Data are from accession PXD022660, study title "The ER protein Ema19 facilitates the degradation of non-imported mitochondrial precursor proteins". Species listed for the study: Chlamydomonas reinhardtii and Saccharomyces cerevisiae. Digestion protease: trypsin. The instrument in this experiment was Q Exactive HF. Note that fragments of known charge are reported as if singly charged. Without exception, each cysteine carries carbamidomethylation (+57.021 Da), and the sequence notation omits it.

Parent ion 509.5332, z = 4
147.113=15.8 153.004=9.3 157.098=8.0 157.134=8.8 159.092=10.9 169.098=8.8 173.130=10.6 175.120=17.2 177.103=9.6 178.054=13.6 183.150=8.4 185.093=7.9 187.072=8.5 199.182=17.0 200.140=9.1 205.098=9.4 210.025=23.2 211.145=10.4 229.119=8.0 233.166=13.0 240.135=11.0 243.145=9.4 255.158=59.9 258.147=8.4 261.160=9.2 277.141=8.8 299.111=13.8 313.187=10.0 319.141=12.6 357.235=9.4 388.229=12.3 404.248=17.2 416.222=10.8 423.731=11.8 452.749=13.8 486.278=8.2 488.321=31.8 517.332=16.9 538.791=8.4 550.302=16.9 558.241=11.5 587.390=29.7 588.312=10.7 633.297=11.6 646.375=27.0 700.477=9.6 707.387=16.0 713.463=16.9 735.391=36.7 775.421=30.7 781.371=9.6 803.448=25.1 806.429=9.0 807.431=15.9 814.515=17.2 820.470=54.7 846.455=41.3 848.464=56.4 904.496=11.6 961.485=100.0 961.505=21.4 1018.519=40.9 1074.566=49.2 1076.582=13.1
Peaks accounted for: y1 = 147.11 | a2 = 183.15 | b2 = 211.15 | y2-H2O = 258.15 | PSK internal = 313.19 | y3 = 404.25 | b7-NH3++ = 416.22 | y7++ = 423.73 | y4 = 517.33 | PSKFQ internal = 588.31 | y5 = 646.38 | y6 = 775.42 | b14-H2O++ = 807.43 | a7 = 820.47 | y7 = 846.46 | b7 = 848.46 | y8 = 961.49 | y16++ = 961.51 | y9 = 1074.57
Match: IPSKFQFLIDAEELKEK, probability 99%
PTMs: none; Chemical formula: C95H151N21O28; Theoretical neutral mass: 2034.1037 Da; Precursor error: -0.0 ppm; Intensity explained: 43%; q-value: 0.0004; Taxon: Saccharomyces cerevisiae; Neutral mass: 2034.104 Da